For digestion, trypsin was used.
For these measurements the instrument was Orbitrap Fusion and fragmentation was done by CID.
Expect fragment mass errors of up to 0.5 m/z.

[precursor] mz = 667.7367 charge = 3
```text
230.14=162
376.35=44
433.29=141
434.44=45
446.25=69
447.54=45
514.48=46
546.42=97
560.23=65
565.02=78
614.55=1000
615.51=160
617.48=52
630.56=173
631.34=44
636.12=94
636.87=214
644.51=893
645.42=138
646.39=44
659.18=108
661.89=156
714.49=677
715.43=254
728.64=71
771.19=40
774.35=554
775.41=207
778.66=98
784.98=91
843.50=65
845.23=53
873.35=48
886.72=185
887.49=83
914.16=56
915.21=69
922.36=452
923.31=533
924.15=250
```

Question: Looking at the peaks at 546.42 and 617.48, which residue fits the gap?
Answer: The gap equals 71.06 and corresponds to alanine (A), which has a residue mass of 71.04.

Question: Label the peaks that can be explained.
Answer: 376.35 = y1 +K[+229.1629] | 433.29 = y2 +G | 546.42 = y3 +L | 617.48 = y4 +A | 714.49 = y5 +P | 565.02 = y7^2+ +GK[+229.1629] | 614.55 = y8^2+ +V | 778.66 = y11^2+ +NVD | 843.50 = y12^2+ +E | 446.25 = b2 +[+229.1629]-SE | 560.23 = b3 +N | 774.35 = b5 +VD | 873.35 = b6 +V | 644.51 = b8^2+ +GK[+229.1629] | 728.64 = b10^2+ +PA | 784.98 = b11^2+ +L | 661.89 = precursor-H2O^3+ | 434.44 = y2 13C | 715.43 = y5 13C | 775.41 = b5 13C

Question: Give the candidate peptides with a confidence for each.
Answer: [+229.1629]-SENVDVGK[+229.1629]PALGK[+229.1629]
ID confidence: 99%